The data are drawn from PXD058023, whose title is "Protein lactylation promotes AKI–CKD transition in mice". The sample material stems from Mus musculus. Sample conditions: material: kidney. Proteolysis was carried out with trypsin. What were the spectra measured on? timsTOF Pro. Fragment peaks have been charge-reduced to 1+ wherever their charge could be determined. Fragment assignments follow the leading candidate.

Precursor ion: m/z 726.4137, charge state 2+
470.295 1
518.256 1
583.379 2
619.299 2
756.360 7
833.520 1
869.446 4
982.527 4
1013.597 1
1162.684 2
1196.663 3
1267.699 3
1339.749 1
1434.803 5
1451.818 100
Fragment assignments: {"b4": 470.295, "y4": 518.256, "b5": 583.379, "y5": 619.299, "y6": 756.360, "b7": 833.520, "y7": 869.446, "y8": 982.527, "b10": 1162.684, "y9": 1196.663, "y10": 1267.699, "precursor": 1451.818}
Sequences that fit:
1) LAAK[+86.0368]LIHTLDDR - high
Mods: hydroxyisobutyrylation on K4; Formula: C64H110N18O20; Theoretical neutral mass: 1450.8144 Da; Error: -1.1 ppm; Bonds covered: 8 of 11; From protein: Serrate RNA effector molecule homolog (Srrt, Q99MR6); Residues: 522-533; Taxon: Mus musculus; Order not shown by the fragments: L1-A2, L9-D10, D11-R12